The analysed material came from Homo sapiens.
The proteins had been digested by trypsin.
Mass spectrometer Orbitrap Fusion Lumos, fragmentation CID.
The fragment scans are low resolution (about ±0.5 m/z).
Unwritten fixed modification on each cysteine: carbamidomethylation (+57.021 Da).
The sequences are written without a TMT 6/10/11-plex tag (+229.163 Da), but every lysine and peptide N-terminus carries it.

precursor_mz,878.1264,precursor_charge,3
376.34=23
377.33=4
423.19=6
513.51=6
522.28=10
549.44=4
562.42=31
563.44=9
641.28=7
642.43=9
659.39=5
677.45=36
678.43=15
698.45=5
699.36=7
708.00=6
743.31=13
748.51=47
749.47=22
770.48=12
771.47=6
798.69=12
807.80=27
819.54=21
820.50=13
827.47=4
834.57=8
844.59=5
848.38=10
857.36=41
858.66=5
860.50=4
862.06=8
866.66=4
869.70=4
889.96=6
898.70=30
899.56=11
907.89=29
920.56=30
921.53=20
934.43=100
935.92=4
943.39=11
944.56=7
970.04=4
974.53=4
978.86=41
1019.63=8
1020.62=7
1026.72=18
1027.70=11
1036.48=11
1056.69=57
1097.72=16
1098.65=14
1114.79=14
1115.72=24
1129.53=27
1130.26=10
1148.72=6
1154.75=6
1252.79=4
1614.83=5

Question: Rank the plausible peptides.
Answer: GILEGAGAGAAGGSDAEVTAADWK
Confidence in the match: very high, 99%

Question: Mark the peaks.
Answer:
376.34  y1
562.42  y2
677.45  y3
748.51  y4
819.54  y5
920.56  y6
1019.63  y7
1148.72  y8
513.51  b3
642.43  b4
699.36  b5
770.48  b6
827.47  b7
1026.72  b10
1097.72  b11
1154.75  b12
743.31  b16++
807.80  b17++
857.36  b18++
907.89  b19++
943.39  b20++
978.86  b21++
1036.48  b22++
1129.53  b23++
698.45  b15-H2O++
798.69  b17-H2O++
934.43  b20-H2O++
898.70  b19-H2O++ or b8
377.33  y1 M+1
563.44  y2 M+1
678.43  y3 M+1
749.47  y4 M+1
771.47  b6 M+1
820.50  y5 M+1
921.53  y6 M+1
1027.70  b10 M+1

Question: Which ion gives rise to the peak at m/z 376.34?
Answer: Ion y1 is the peak at m/z 376.34: the last residue (K), charge 1+.